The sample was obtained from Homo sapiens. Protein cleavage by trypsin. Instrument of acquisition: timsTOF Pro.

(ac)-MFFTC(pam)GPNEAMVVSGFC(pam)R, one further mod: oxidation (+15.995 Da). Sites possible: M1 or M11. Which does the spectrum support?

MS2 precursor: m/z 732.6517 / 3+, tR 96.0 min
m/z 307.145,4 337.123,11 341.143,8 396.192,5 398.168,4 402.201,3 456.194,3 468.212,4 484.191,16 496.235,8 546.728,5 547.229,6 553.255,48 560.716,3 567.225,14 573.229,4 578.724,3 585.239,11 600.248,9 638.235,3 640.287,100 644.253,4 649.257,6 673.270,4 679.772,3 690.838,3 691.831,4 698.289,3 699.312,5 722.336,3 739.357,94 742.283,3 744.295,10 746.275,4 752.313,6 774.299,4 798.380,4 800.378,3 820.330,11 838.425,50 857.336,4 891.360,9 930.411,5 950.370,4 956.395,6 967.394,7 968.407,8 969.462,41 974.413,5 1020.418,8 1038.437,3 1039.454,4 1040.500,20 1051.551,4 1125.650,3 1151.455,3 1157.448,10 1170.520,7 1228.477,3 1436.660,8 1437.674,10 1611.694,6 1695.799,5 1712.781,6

b3 at 484.191, y8 at 969.462 and y9 at 1040.500 can be matched with the modification on M1, but not with it on M11. Result: site M1, (ac)-M(ox)FFTC(pam)GPNEAMVVSGFC(pam)R.

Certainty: high, 99%
Peak labels: b2 337.12; int. FFT 396.19; int. GPNE 398.17; a3 456.19; b3 484.19; y3 496.24; y4 553.26; b4-H2O 567.23; b4 585.24; y5 640.29; y6-NH3 722.34; y6 739.36; b6-CH4SO 752.31; y7 838.43; y16²⁺ 930.41; y8 969.46; y9 1040.50; y13 1437.67; y14 1611.69; y15 1712.78